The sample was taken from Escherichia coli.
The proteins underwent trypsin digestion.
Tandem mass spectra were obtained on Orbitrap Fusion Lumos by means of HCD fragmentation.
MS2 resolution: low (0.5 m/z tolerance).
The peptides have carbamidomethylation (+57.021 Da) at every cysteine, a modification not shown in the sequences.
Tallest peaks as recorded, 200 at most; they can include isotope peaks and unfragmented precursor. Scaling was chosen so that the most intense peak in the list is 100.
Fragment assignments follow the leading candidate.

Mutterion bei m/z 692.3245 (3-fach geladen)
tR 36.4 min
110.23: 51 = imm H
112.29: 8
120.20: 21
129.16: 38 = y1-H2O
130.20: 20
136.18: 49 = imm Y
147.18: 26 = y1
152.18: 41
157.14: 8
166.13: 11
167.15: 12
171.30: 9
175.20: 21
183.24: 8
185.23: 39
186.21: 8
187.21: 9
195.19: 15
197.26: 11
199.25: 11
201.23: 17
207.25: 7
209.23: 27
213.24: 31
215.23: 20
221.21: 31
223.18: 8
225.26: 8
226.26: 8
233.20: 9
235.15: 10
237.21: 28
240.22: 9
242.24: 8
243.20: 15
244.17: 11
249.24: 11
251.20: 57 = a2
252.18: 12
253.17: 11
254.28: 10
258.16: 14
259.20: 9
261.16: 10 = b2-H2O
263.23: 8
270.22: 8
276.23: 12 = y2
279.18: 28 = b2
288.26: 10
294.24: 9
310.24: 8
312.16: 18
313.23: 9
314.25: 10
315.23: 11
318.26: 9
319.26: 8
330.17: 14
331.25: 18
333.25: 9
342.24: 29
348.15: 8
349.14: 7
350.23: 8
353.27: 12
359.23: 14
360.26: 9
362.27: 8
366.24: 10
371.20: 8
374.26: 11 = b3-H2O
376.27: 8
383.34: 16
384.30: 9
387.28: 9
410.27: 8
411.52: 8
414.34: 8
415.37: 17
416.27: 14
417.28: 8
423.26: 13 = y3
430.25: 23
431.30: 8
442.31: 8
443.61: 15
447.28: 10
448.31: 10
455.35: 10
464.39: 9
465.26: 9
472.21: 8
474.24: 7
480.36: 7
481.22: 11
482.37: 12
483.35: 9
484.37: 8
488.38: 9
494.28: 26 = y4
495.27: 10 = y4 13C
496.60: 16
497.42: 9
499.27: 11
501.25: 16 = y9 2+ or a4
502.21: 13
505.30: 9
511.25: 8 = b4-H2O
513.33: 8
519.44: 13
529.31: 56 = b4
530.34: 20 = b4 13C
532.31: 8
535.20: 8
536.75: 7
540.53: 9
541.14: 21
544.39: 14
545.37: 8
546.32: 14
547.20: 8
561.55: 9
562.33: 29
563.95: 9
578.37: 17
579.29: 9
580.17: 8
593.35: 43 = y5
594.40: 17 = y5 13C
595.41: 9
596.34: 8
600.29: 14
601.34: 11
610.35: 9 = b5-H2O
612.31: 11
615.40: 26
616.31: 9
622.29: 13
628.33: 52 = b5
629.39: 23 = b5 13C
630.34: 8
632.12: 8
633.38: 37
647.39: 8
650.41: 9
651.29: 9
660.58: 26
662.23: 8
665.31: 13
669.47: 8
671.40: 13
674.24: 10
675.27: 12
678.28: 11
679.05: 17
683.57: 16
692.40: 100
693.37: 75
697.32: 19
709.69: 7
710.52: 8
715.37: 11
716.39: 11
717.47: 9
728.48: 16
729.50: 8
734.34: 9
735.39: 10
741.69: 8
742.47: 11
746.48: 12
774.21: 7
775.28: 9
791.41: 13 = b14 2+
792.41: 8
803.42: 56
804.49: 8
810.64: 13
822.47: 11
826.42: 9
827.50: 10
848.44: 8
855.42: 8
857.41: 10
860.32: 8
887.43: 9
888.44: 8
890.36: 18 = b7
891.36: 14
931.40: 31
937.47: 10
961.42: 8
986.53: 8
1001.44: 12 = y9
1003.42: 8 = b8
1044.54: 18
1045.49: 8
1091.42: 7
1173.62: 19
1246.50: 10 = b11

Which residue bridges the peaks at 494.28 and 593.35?
Spacing 99.07 -> valine (V), residue mass 99.07.

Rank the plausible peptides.
DYIHVM[Oxidation]DLADGHVVAM[Oxidation]EK (very high)

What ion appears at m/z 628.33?
m/z: 628.33 | Ion: b5 | Description: the first 5 residues (DYIHV), charge 1+